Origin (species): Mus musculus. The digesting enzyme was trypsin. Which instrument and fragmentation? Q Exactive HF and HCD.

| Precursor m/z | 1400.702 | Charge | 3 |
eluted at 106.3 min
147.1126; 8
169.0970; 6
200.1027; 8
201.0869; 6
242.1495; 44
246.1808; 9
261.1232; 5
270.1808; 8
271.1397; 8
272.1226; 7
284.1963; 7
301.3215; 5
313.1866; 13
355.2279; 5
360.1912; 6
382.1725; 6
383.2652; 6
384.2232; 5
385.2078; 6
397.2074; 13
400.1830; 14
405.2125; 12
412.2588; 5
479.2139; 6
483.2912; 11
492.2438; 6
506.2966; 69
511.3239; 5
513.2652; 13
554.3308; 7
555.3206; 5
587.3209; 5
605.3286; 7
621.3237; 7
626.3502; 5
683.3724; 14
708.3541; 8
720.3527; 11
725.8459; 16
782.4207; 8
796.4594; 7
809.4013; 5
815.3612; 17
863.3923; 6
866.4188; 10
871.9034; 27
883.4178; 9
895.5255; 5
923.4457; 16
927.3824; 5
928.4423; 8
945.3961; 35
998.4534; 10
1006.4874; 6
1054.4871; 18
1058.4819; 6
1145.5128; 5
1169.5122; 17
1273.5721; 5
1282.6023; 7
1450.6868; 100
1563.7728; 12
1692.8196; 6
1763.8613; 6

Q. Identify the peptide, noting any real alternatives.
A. LQYSLDYDFQNNQLLVGIIQAAELPALDMGGTSDPYVK
Confidence in the match: high

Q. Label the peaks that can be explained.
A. {"y1": 147.1126, "PA internal": 169.0970, "QA internal": 200.1027, "AE internal": 201.0869, "b2": 242.1495, "y2": 246.1808, "PY internal": 261.1232, "LVG internal": 270.1808, "QAA internal": 271.1397, "AAE internal": 272.1226, "GII internal": 284.1963, "IQA internal": 313.1866, "PYV internal": 360.1912, "LLVG internal": 383.2652, "IQAA internal": 384.2232, "AAEL internal": 385.2078, "PALD internal": 397.2074, "QAAE internal": 400.1830, "b3": 405.2125, "YSLD internal": 479.2139, "b4": 492.2438, "y4": 506.2966, "b5-H2O": 587.3209, "b5": 605.3286, "y5": 621.3237, "y6": 708.3541, "b6": 720.3527, "y14++": 725.8459, "y7": 809.4013, "y8": 866.4188, "b7": 883.4178, "y9": 923.4457, "b8": 998.4534, "y10": 1054.4871, "b9": 1145.5128, "y11": 1169.5122, "b10": 1273.5721, "y12": 1282.6023, "y14": 1450.6868, "y15": 1563.7728, "y16": 1692.8196, "y17": 1763.8613}